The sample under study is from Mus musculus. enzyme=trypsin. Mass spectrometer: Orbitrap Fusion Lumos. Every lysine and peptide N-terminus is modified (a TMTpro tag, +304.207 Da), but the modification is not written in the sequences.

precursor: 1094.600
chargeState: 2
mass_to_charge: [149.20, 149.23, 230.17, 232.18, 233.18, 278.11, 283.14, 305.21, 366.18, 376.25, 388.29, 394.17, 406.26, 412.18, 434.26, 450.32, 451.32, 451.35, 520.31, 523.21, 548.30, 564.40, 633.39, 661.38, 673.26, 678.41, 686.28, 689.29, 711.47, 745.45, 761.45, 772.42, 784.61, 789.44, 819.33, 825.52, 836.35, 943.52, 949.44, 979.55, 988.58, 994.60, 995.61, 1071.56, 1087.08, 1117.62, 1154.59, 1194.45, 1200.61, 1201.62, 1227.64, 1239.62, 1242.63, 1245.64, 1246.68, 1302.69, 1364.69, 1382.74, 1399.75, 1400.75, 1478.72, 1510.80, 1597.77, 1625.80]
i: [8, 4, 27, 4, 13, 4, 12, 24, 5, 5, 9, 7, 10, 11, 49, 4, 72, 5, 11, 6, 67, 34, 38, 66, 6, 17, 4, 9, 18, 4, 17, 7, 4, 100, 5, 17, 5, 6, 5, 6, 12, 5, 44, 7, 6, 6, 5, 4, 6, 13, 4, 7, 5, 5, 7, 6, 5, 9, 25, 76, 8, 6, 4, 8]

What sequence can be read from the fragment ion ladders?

The precursor is at m/z 1094.600, its charge is 2+, and its neutral mass is 2187.185 Da.

y ions: C-terminus first, starting mass water plus a proton (19.018):
y1 451.32: +432.30 = K(+304.21)
y2 564.40: +113.08 = L/I
y3 711.47: +147.07 = F
y4 825.52: +114.05 = N
y5 988.58: +163.06 = Y
y6 1117.62: +129.04 = E
y8 1302.69: +185.07 = possibly A + N, or G + Q (order not shown)
y9 1399.75: +97.06 = P
MH+ minus the last y ion: 788.44 = a gap, left open

b series, reading in from the N-terminus, initial value a proton (1.007):
b1 434.26: +433.25 = E with the terminal +304.21
b2 548.30: +114.04 = N
b3 661.38: +113.08 = L/I
b4 789.44: +128.06 = Q
b6 943.52: +154.08 = possibly G + P (order not shown)
b8 1200.61: +257.09 = possibly E + Q (order not shown)

Between the cleavages of b 943.52 and y 1302.69, by the precursor mass: 57.01 = G
Between the cleavages of b 943.52 and y 1117.62, by the precursor mass: 128.06 = Q

ENIQPGQEYNFLK, calculated mass 2187.182 Da, is the peptide that was matched. The ladders do not distinguish L from I.

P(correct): 99%
Fragment matches: 278.11 = int YN, 283.14 = int QPG, 305.21 = intact tag, 406.26 = a1, 412.18 = int PGQE, 434.26 = b1, 451.32 = y1, 520.31 = a2, 548.30 = b2, 564.40 = y2, 633.39 = a3, 661.38 = b3, 689.29 = int PGQEYN, 711.47 = y3, 761.45 = a4, 772.42 = b4-NH3, 789.44 = b4, 825.52 = y4, 943.52 = b6, 988.58 = y5, 1117.62 = y6, 1200.61 = b8, 1302.69 = y8, 1382.74 = y9-NH3, 1399.75 = y9